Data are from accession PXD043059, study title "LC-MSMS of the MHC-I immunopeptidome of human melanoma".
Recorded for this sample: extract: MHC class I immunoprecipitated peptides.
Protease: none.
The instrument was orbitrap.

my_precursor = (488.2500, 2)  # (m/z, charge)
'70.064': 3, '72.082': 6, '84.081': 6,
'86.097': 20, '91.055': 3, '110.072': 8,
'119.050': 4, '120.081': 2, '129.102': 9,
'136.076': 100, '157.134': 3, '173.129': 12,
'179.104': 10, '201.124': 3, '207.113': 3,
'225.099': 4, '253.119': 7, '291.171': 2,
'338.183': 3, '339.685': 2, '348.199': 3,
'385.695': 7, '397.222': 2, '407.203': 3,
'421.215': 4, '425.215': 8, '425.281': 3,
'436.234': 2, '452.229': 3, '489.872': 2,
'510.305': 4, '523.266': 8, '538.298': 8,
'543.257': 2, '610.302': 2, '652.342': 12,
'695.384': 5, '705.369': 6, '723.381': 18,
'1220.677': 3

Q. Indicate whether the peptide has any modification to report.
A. Negative.

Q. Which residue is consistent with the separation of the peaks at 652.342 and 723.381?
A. The residue mass of alanine (A) is 71.037, which matches the gap of 71.039.

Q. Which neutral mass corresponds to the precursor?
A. A neutral mass of 974.485 Da follows from (m/z − 1.00728) × 2.

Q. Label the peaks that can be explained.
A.
ion	m/z
Imm-Y	136.076
Imm-L/I	86.097
b7	723.381
b6	652.342
a2	173.129
b4	425.215
b5	538.298
Imm-H	110.072
y2	253.119
b7-18	705.369
a7	695.384
int(SH)	225.099
a5	510.305
int(SHIN)	452.229
int(LSH)	338.183
b4-18	407.203
b2	201.124
a4	397.222
int(HINA)	436.234

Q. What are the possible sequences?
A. SLSHINAYA
Match probability: 0.99

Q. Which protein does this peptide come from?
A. Ubiquitin carboxyl-terminal hydrolase 39 (USP39, Q53GS9), residues 127 to 135.

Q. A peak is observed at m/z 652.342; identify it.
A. Peak m/z 652.342 -> b6: the first 6 residues (SLSHIN), charge 1+.